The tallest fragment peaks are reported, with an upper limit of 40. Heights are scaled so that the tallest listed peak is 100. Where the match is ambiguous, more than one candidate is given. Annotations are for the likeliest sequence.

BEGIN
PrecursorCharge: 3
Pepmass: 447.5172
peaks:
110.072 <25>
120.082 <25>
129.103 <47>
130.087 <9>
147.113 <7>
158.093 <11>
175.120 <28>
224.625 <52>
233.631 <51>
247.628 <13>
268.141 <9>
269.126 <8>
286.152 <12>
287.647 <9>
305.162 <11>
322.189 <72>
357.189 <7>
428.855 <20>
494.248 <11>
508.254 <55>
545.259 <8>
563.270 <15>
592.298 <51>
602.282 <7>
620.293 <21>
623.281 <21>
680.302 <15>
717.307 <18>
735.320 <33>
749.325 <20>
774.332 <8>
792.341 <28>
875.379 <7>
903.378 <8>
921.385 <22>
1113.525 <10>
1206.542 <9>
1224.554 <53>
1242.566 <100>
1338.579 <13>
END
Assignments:
175.120 → y1
322.189 → y2
508.254 → y4
623.281 → y5
680.302 → y6
286.152 → b2
357.189 → b3
494.248 → b4
247.628 → b4^2
158.093 → y1-NH3
305.162 → y2-NH3
749.325 → y7-H3PO4
1113.525 → y10-H3PO4
268.141 → b2-H2O
269.126 → b2-NH3
563.270 → b5-H3PO4
620.293 → b6-H3PO4
735.320 → b7-H3PO4
792.341 → b8-H3PO4
921.385 → b9-H3PO4
110.072 → imm. H
120.082 → imm. F
Candidates: {"ERAHS(ph)GDGEFR": "near certain, 99%"}
Precursor error: -0.6 ppm
Intensity explained: 50%
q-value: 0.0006
Neutral mass: 1339.530 Da

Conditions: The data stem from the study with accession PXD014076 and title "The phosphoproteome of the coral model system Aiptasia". This sample is of Exaiptasia diaphana origin. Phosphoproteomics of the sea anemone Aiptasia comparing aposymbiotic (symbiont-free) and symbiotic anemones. Conditions of this sample: material: whole anemones; extract: TiO2 phosphopeptide enrichment after high pH fractionation. The digesting enzyme was trypsin. Fragments with a clear isotope pattern were recalculated as singly charged ions.